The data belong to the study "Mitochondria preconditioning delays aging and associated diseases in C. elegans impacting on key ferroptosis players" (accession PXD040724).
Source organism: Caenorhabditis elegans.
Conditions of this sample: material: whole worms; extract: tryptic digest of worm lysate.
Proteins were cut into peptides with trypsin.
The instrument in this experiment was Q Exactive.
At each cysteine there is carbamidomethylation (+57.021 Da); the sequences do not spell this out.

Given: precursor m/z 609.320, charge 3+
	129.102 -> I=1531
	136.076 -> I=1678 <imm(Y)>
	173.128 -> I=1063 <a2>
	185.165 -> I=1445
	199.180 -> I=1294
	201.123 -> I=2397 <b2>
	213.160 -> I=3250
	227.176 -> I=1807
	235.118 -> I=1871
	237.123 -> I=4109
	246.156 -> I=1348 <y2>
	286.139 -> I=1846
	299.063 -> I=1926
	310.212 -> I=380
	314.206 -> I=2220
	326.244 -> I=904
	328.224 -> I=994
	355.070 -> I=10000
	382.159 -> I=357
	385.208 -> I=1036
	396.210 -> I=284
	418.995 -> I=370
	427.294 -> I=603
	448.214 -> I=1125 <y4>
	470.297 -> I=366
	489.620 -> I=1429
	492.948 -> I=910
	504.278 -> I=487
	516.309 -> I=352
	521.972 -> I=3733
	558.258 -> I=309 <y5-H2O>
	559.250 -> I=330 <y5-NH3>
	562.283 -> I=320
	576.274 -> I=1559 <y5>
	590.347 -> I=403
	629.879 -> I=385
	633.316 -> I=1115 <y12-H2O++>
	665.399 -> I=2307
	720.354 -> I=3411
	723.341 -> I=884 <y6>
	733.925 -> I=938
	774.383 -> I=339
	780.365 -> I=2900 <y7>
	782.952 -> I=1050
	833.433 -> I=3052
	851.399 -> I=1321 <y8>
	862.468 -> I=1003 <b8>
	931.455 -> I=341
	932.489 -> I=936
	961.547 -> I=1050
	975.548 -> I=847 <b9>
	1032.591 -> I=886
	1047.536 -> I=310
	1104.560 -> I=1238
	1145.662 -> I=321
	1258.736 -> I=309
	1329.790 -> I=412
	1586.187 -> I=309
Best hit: VTDKVYVGLAGFQSDAR
P(correct): 99%
Alternatives: none
Calculated monoisotopic mass: 1824.9370 Da
Explained intensity: 22%
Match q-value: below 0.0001
Measured neutral mass: 1824.938 Da